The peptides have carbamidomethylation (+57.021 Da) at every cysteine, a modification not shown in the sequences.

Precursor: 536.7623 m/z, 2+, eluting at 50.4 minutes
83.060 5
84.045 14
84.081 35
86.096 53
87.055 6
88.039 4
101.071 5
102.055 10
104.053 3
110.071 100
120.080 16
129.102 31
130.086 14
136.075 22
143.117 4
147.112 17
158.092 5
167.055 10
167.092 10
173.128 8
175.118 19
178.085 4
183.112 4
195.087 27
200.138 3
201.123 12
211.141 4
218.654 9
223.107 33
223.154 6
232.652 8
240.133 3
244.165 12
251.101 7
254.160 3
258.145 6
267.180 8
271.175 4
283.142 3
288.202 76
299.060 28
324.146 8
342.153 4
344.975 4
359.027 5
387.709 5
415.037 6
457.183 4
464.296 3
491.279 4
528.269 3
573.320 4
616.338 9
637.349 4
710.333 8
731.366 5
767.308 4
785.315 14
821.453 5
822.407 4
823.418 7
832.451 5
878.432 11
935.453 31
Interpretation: HGFDNVDIR (prob. 99%)
Mods: none
Elemental formula: C46H69N15O15
Calculated mass: 1071.5098 Da
Error: +0.3 ppm
Intensity explained: 51%
Cleavages seen: 6 of 8
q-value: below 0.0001
From protein: Nucleoside diphosphate-linked moiety X motif 6 (MEDL_36515, A0A8S3SU93)
Residues the ladder does not order: N5-D7
What each peak is:
83.060 5 ?
84.045 14 ?
84.081 35 ?
86.096 53 Imm-L/I
87.055 6 Imm-N
88.039 4 Imm-D
101.071 5 ?
102.055 10 ?
104.053 3 ?
110.071 100 Imm-H
120.080 16 Imm-F
129.102 31 ?
130.086 14 ?
136.075 22 ?
143.117 4 ?
147.112 17 ?
158.092 5 y1-NH3
167.055 10 ?
167.092 10 a2
173.128 8 ?
175.118 19 y1
178.085 4 ?
183.112 4 ?
195.087 27 b2
200.138 3 ?
201.123 12 ?
211.141 4 ?
218.654 9 ?
223.107 33 ?
223.154 6 ?
232.652 8 ?
240.133 3 ?
244.165 12 ?
251.101 7 ?
254.160 3 ?
258.145 6 ?
267.180 8 ?
271.175 4 y2-NH3
283.142 3 ?
288.202 76 y2
299.060 28 ?
324.146 8 b3-H2O
342.153 4 b3
344.975 4 ?
359.027 5 ?
387.709 5 ?
415.037 6 ?
457.183 4 b4
464.296 3 ?
491.279 4 ?
528.269 3 ?
573.320 4 ?
616.338 9 y5
637.349 4 ?
710.333 8 ?
731.366 5 y6
767.308 4 b7-H2O
785.315 14 b7
821.453 5 ?
822.407 4 ?
823.418 7 ?
832.451 5 ?
878.432 11 y7
935.453 31 y8

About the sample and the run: Origin (species): Mytilus edulis. Sample details: material: digestive gland mitochondria; extract: phosphoprotein enrichment; treatment: normoxic control. Proteolysis: trypsin. Acquired on Q Exactive.